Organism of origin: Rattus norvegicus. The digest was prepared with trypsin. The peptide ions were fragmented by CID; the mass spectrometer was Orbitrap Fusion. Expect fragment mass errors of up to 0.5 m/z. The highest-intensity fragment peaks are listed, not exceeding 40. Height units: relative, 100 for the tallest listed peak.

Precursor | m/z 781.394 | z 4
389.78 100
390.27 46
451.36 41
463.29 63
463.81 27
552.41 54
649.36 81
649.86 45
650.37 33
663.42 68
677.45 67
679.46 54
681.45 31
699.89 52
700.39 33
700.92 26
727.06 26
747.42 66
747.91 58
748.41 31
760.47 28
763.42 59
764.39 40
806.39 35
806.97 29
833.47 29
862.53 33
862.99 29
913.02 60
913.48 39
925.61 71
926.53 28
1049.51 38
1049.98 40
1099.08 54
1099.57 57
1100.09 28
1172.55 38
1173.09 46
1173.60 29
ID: [+304.2054]-NM[+15.9949]IPFDQMTIDDLNEVFPETK[+304.2054] at M+1 (possible); or [+304.2054]-NM[+15.9949]IPFDQMTIDDLN[+0.9840]EVFPETK[+304.2054] (unlikely); or [+304.2054]-NMIPFDQM[+15.9949]TIDDLN[+0.9840]EVFPETK[+304.2054] (unlikely); or [+304.2054]-N[+0.9840]M[+15.9949]IPFDQMTIDDLNEVFPETK[+304.2054] (unlikely)
Identified fragments (best match):
389.78 100 unassigned
390.27 46 unassigned
451.36 41 y1
463.29 63 unassigned
463.81 27 unassigned
552.41 54 y2
649.36 81 unassigned
649.86 45 unassigned
650.37 33 unassigned
663.42 68 unassigned
677.45 67 unassigned
679.46 54 b3
681.45 31 y3
699.89 52 unassigned
700.39 33 unassigned
700.92 26 unassigned
727.06 26 unassigned
747.42 66 unassigned
747.91 58 unassigned
748.41 31 unassigned
760.47 28 y4-H2O
763.42 59 unassigned
764.39 40 unassigned
806.39 35 y11²⁺
806.97 29 unassigned
833.47 29 unassigned
862.53 33 y12²⁺
862.99 29 unassigned
913.02 60 y13²⁺
913.48 39 unassigned
925.61 71 y5
926.53 28 y5+i
1049.51 38 unassigned
1049.98 40 b15²⁺
1099.08 54 b16²⁺
1099.57 57 unassigned
1100.09 28 unassigned
1172.55 38 b17²⁺
1173.09 46 unassigned
1173.60 29 unassigned